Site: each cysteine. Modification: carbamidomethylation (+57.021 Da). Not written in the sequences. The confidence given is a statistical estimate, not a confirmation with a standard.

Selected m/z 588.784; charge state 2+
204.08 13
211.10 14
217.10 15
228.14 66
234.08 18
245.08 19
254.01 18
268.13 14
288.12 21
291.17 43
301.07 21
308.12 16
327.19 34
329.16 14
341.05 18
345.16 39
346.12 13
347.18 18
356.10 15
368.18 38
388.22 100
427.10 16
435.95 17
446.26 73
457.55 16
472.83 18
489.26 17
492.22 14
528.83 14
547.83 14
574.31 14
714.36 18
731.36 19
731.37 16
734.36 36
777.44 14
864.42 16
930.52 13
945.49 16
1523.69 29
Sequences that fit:
#1 CALTEDVPSGK | 98%
PTMs: only the fixed ones; Share of listed intensity explained: 24%; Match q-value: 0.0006; Protein: Tyrosine--tRNA ligase, mitochondrial (MSY1, P48527); Protein positions: 175-185; Species: Saccharomyces cerevisiae; Measured neutral mass: 1175.553 Da; Residues whose order the peaks leave open: C1-A2, E5-V7, S9-K11
Fragment matches:
204.08 13 a2
211.10 14 n/a
217.10 15 n/a
228.14 66 n/a
234.08 18 n/a
245.08 19 n/a
254.01 18 n/a
268.13 14 n/a
288.12 21 n/a
291.17 43 y3
301.07 21 n/a
308.12 16 n/a
327.19 34 n/a
329.16 14 n/a
341.05 18 n/a
345.16 39 b3
346.12 13 n/a
347.18 18 n/a
356.10 15 n/a
368.18 38 n/a
388.22 100 y4
427.10 16 n/a
435.95 17 n/a
446.26 73 n/a
457.55 16 n/a
472.83 18 n/a
489.26 17 n/a
492.22 14 n/a
528.83 14 n/a
547.83 14 n/a
574.31 14 n/a
714.36 18 n/a
731.36 19 y7
731.37 16 n/a
734.36 36 n/a
777.44 14 n/a
864.42 16 n/a
930.52 13 n/a
945.49 16 y9
1523.69 29 n/a

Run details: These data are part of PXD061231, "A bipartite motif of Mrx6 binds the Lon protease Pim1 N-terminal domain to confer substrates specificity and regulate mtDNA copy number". Species of origin: Saccharomyces cerevisiae. Sample conditions: material: mitochondria. Peptides were produced with trypsin as the protease. Data acquired on impact II. The software merged each recognised isotope cluster into one peak at charge 1.